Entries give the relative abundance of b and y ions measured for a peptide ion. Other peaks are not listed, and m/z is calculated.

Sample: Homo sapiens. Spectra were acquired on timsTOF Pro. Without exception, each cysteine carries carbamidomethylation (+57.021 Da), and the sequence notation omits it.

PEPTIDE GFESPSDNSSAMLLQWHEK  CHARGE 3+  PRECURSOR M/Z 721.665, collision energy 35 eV
205.097/65 (b2)
334.140/37 (b3)
413.214/46 (y3)
421.172/76 (b4)
477.264/34 (y7^2)
518.225/42 (b5)
599.294/56 (y4)
605.257/35 (b6)
665.335/36 (y11^2)
727.352/33 (y5)
823.386/52 (y14^2)
840.436/35 (y6)
871.912/100 (y15^2)
915.428/46 (y16^2)
953.520/61 (y7)
979.949/54 (y17^2)
1084.561/38 (y8)
1155.598/37 (y9)
1210.468/31 (b12)
1242.630/25 (y10)
1329.662/16 (y11)
1443.705/10 (y12)

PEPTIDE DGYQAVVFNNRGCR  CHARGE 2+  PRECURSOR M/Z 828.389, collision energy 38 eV
464.178/46 (b4)
535.215/32 (b5)
634.283/57 (b6)
662.315/67 (y5)
733.352/66 (b7)
776.358/100 (y6)
880.420/58 (b8)
923.426/55 (y7)
1022.495/54 (y8)
1192.600/89 (y10)

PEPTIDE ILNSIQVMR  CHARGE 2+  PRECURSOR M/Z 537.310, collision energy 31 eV
306.159/22 (y2)
405.228/18 (y3)
533.286/26 (y4)
646.370/8 (y5)
733.403/46 (y6)
847.445/100 (y7)
960.530/29 (y8)

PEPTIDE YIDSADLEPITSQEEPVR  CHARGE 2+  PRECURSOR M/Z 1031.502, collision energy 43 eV
371.240/65 (y3)
479.214/50 (b4)
500.283/42 (y4)
550.251/59 (b5)
629.325/100 (y5)
665.278/53 (b6)
757.384/32 (y6)
778.362/36 (b7)
844.416/49 (y7)
907.404/59 (b8)
945.464/53 (y8)
1155.600/91 (y10)
1284.643/41 (y11)
1397.727/39 (y12)
1512.754/39 (y13)

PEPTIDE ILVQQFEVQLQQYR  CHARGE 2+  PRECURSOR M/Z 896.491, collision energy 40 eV
338.182/100 (y2)
454.302/75 (b4)
466.241/85 (y3)
582.361/41 (b5)
594.299/73 (y4)
707.383/81 (y5)
729.429/57 (b6)
835.442/42 (y6)
934.510/90 (y7)
957.540/61 (b8)
1063.553/47 (y8)
1085.599/49 (b9)
1210.621/67 (y9)
1338.680/55 (y10)
1466.739/37 (y11)

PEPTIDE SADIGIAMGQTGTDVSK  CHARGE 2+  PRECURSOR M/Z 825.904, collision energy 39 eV
274.103/92 (b3)
333.213/62 (y3)
387.187/78 (b4)
444.209/46 (b5)
557.293/92 (b6)
606.309/68 (y6)
707.357/66 (y7)
759.371/45 (b8)
892.437/96 (y9)
1023.478/36 (y10)
1094.515/50 (y11)
1264.620/100 (y13)

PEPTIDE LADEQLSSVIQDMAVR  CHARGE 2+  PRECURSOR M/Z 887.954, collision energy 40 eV
345.224/38 (y3)
429.198/48 (b4)
476.265/49 (y4)
557.257/61 (b5)
591.292/75 (y5)
670.341/100 (b6)
719.350/74 (y6)
757.373/69 (b7)
832.435/67 (y7)
844.405/56 (b8)
931.503/49 (y8)
943.473/32 (b9)
1018.535/81 (y9)
1056.557/24 (b10)
1105.567/52 (y10)
1218.651/36 (y11)
1299.643/34 (b12)
1346.710/12 (y12)
1475.752/44 (y13)

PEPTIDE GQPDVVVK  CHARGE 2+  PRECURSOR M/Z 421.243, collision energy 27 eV
246.181/78 (y2)
345.250/85 (y3)
398.167/68 (b4)
444.318/60 (y4)
559.345/41 (y5)
656.398/100 (y6)

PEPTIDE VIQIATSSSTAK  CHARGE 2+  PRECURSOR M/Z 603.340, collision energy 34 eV
341.218/100 (b3)
493.262/50 (y5)
580.294/96 (y6)
681.341/53 (y7)
752.378/44 (y8)
865.463/33 (y9)
993.521/46 (y10)